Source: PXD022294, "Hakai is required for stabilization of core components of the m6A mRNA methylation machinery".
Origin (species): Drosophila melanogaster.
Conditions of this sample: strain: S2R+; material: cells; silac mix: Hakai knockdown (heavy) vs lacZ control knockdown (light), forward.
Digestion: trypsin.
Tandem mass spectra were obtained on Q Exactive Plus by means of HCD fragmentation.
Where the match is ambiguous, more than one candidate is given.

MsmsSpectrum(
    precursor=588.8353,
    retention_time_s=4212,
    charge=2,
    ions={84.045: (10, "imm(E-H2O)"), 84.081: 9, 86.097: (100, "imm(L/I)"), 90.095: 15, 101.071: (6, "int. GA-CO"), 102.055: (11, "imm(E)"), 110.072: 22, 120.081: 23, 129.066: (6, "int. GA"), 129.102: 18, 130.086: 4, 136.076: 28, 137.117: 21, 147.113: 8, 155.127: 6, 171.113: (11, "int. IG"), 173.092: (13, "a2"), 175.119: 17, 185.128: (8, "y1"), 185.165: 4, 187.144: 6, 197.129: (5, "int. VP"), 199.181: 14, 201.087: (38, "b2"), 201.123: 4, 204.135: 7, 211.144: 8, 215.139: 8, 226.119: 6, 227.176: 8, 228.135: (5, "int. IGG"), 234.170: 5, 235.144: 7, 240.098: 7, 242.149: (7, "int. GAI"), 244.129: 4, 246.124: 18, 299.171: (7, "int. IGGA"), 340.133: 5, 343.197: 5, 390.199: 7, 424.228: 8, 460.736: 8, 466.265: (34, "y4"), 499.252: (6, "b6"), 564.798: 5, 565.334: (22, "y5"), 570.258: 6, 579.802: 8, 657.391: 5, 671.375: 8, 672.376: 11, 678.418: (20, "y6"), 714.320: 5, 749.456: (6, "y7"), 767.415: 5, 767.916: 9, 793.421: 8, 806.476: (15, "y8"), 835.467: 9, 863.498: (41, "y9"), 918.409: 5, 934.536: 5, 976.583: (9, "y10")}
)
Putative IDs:
1. AEIGGAIVPSPR(+10), 0.99
PTMs: a heavy SILAC label on R12 | Formula: C45[13C]6H87N11[15N]4O16 | Precursor error: +1.9 ppm | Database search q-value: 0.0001